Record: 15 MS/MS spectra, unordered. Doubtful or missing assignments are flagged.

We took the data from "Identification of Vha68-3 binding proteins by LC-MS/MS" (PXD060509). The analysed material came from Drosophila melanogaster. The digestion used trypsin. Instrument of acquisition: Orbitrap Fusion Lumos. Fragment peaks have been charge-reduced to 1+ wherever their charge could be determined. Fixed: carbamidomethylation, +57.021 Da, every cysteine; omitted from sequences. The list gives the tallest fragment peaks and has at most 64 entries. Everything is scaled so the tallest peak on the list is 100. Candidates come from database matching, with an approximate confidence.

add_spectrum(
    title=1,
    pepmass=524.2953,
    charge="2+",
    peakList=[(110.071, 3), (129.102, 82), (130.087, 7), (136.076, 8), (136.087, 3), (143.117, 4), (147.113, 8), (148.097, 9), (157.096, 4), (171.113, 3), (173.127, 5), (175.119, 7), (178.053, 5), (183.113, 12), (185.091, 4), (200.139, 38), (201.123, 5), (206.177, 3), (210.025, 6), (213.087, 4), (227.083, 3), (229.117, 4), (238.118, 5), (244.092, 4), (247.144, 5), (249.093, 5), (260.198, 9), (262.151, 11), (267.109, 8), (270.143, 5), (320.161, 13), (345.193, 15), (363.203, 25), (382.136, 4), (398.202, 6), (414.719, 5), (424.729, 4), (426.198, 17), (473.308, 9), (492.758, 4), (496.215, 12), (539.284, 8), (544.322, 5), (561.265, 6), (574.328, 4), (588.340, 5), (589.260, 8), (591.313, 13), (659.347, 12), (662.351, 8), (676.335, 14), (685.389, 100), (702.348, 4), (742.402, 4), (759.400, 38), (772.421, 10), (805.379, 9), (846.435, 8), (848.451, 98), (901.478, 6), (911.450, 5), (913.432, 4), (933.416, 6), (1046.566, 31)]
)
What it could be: {"AKYPDNVLK": "98%"}
Mods: none | Mass error: +0.0 ppm | Share of listed intensity explained: 57%
Fragment matches:
147.113 → y1
260.198 → y2
473.308 → y4
588.340 → y5
685.389 → y6
848.451 → y7
424.729 → y7(2+)
200.139 → b2
363.203 → b3
901.478 → b8
129.102 → y1-H2O
130.087 → y1-NH3
183.113 → b2-NH3
345.193 → b3-H2O
185.091 → internal-PD-CO
213.087 → internal-PD
426.198 → internal-PDNV
539.284 → internal-PDNVL
136.076 → immonium Y

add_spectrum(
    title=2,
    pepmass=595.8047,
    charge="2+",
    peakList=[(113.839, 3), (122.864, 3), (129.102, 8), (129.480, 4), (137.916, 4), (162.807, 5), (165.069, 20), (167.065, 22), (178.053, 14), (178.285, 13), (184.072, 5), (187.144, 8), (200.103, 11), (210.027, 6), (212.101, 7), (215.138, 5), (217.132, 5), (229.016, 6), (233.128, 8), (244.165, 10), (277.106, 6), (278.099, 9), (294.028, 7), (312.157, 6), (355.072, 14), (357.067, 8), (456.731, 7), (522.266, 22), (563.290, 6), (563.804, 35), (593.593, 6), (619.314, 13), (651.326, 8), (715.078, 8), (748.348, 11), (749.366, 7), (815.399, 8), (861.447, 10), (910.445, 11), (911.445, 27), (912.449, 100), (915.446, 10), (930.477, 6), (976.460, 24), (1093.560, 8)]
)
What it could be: {"LTDLETQQSR": "90%"}
Mods: none | Mass error: +0.8 ppm | Share of listed intensity explained: 37%
Fragment matches:
619.314 → y5
748.348 → y6
861.447 → y7
976.460 → y8
215.138 → b2
312.157 → b3-H2O
911.445 → b8-H2O
912.449 → b8-NH3
187.144 → a2

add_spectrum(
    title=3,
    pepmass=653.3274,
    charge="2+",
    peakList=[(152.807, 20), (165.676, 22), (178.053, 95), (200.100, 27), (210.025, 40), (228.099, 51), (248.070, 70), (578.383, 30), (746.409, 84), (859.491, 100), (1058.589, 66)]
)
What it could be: {"SCAQLETGVNVK": "90%"}
Mods: only the fixed ones | Mass error: +0.6 ppm | Share of listed intensity explained: 53%
Fragment matches:
746.409 → y7
859.491 → y8
1058.589 → y10
248.070 → b2

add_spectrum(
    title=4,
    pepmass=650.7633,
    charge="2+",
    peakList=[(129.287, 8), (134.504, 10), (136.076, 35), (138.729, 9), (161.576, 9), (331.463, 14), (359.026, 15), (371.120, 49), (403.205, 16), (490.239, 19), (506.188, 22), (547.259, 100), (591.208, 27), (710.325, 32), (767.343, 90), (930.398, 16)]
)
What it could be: {"(pyro)-QSGDYGYGSGGGGR": "90%"}
Mods: cyclisation to pyroglutamate on the N-terminus | Mass error: +0.3 ppm | Share of listed intensity explained: 82%
Fragment matches:
403.205 → y5
490.239 → y6
547.259 → y7
710.325 → y8
767.343 → y9
930.398 → y10
371.120 → b4
591.208 → b6
136.076 → immonium Y

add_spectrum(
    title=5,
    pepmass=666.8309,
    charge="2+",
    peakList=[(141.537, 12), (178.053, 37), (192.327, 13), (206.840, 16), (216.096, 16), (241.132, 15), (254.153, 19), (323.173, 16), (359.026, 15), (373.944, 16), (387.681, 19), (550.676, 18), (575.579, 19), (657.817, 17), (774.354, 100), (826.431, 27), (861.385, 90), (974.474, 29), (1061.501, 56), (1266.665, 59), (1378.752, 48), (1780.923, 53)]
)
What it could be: {"GTLSLSPYHSDR": "90%"}
Mods: none | Mass error: +0.2 ppm | Share of listed intensity explained: 44% | Taxon: Drosophila melanogaster
Fragment matches:
774.354 → y6
387.681 → y6(2+)
861.385 → y7
974.474 → y8
1061.501 → y9
254.153 → b3-H2O

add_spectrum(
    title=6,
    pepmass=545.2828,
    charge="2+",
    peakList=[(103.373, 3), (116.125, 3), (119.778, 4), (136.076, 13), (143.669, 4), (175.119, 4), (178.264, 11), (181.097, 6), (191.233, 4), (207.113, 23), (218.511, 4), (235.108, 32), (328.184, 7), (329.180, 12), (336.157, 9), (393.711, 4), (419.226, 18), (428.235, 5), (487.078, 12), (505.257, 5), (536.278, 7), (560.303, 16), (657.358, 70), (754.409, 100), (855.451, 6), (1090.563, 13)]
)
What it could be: {"YATPPPQTSK": "90%"}
Mods: none | Mass error: +0.8 ppm | Share of listed intensity explained: 78% | Taxon: Drosophila melanogaster
Fragment matches:
560.303 → y5
657.358 → y6
329.180 → y6(2+)
754.409 → y7
855.451 → y8
428.235 → y8(2+)
235.108 → b2
336.157 → b3
419.226 → y8-H2O(2+)
207.113 → a2
536.278 → precursor-H2O(2+)
136.076 → immonium Y

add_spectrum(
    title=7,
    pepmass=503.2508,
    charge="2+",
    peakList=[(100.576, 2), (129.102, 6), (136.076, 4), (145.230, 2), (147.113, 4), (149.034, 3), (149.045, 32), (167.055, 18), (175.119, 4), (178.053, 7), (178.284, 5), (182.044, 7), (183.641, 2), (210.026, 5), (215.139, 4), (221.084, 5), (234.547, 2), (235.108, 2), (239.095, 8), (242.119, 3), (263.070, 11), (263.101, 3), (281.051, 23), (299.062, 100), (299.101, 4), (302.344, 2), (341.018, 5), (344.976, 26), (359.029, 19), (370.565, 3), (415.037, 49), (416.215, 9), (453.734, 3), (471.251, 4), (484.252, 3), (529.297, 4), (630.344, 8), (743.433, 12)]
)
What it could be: {"DM(ox)LTIGPDK": "90%"}
Mods: oxidation on M2 | Mass error: +2.2 ppm | Share of listed intensity explained: 14% | Taxon: Drosophila melanogaster
Fragment matches:
147.113 → y1
416.215 → y4
529.297 → y5
630.344 → y6
743.433 → y7
263.070 → b2
129.102 → y1-H2O
471.251 → precursor-CH4SO(2+)

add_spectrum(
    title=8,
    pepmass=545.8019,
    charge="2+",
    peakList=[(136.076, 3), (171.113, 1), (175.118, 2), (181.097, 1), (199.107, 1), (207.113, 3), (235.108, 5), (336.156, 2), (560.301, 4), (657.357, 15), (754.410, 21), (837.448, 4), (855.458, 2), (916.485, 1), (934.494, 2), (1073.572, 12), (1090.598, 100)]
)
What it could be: {"RTGGIGLSSSR": "60%", "other": "40%"}
Fragment matches:
175.118 → y1
934.494 → y10
916.485 → b10
1090.598 → precursor

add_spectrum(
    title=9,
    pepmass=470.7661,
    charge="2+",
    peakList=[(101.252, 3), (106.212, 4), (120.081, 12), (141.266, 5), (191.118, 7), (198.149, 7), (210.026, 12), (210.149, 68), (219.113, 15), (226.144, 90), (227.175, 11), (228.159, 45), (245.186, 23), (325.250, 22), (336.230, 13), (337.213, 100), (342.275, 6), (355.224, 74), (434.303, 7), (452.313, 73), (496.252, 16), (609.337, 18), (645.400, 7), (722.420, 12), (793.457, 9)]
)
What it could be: {"FALLFSSR": "90%"}
Mods: none | Mass error: -0.2 ppm | Share of listed intensity explained: 13% | Taxon: Drosophila melanogaster
Fragment matches:
496.252 → y4
609.337 → y5
722.420 → y6
793.457 → y7
219.113 → b2
191.118 → a2
120.081 → immonium F

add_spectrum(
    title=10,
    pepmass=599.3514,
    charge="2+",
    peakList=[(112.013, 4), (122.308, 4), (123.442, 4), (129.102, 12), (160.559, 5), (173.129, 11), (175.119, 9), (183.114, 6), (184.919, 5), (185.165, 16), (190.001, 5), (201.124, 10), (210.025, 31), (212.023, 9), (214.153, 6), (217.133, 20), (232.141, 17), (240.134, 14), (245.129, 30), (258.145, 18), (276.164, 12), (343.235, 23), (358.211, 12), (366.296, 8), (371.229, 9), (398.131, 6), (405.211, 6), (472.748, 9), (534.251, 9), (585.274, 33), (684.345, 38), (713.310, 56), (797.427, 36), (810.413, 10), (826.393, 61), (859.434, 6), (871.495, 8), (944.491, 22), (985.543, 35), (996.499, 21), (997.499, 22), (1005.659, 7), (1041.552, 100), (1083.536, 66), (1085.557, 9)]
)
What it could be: {"IVNDNQIILR": "98%"}
Mods: none | Mass error: +0.4 ppm | Share of listed intensity explained: 16%
Fragment matches:
175.119 → y1
871.495 → y7
985.543 → y8
684.345 → b6
797.427 → b7
185.165 → a2

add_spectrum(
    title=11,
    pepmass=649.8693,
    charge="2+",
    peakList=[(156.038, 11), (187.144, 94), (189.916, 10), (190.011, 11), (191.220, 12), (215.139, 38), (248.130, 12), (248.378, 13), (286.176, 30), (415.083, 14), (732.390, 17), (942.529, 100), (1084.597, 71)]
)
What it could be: {"TIAAPINAVAETK": "90%"}
Mods: none | Mass error: -0.1 ppm | Share of listed intensity explained: 81%
Fragment matches:
732.390 → y7
942.529 → y9
1084.597 → y11
215.139 → b2
286.176 → b3
187.144 → a2

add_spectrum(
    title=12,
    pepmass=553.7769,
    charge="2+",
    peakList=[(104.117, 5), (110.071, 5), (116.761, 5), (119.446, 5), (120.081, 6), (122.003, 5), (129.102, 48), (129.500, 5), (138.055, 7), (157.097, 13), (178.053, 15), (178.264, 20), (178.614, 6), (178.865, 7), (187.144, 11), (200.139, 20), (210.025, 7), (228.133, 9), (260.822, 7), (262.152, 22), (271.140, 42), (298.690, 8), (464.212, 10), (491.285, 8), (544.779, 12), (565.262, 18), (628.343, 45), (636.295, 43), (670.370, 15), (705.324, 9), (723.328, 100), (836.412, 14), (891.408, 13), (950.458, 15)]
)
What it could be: {"GVNLSATSDSR": "99%"}
Mods: none | Mass error: +2.6 ppm | Share of listed intensity explained: 62%
Fragment matches:
262.152 → y2
464.212 → y4
565.262 → y5
636.295 → y6
723.328 → y7
836.412 → y8
950.458 → y9
157.097 → b2
271.140 → b3
705.324 → y7-H2O
129.102 → a2
200.139 → internal-NL-CO
228.133 → internal-NL

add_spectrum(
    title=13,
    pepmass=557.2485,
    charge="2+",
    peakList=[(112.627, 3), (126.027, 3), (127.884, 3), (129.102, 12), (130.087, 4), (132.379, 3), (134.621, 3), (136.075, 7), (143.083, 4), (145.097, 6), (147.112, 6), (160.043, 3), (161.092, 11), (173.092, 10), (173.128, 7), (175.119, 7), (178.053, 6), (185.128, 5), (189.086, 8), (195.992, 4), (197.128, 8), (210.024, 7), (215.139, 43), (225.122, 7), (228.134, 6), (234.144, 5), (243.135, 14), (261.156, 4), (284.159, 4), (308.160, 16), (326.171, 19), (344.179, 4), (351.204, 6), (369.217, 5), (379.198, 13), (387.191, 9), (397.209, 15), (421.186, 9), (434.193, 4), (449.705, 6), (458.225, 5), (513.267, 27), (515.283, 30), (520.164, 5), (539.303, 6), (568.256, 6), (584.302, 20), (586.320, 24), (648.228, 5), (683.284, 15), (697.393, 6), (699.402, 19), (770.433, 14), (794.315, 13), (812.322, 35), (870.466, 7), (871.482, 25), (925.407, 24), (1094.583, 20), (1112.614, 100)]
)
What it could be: {"TSIEDFCNK": "99%"}
Mods: only the fixed ones | Mass error: +1.5 ppm | Share of listed intensity explained: 21% | Taxon: Drosophila melanogaster
Fragment matches:
147.112 → y1
261.156 → y2
421.186 → y3
568.256 → y4
683.284 → y5
812.322 → y6
925.407 → y7
189.086 → b2
129.102 → y1-H2O
130.087 → y1-NH3
794.315 → y6-H2O
284.159 → b3-H2O
161.092 → a2

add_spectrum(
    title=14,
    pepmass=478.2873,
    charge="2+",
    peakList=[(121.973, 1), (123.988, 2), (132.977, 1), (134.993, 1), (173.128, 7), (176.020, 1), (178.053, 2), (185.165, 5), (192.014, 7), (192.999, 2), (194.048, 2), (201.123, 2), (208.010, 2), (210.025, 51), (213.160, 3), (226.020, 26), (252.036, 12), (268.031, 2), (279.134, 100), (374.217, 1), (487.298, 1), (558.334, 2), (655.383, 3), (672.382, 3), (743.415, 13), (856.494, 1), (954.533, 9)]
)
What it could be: {"VLANALAQR": "90%"}
Mods: none | Mass error: -1.1 ppm | Share of listed intensity explained: 11%
Fragment matches:
374.217 → y3
487.298 → y4
558.334 → y5
672.382 → y6
743.415 → y7
856.494 → y8
213.160 → b2
185.165 → a2

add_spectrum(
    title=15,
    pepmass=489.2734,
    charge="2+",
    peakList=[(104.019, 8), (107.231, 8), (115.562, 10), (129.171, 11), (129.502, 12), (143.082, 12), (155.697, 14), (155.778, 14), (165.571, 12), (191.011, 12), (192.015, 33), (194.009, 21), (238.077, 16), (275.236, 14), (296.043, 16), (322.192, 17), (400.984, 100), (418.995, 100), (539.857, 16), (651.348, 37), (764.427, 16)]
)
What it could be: {"AAALSLEFR": "99%"}
Mods: none | Mass error: -2.0 ppm | Share of listed intensity explained: 16% | Taxon: Drosophila melanogaster
Fragment matches:
322.192 → y2
651.348 → y5
764.427 → y6
143.082 → b2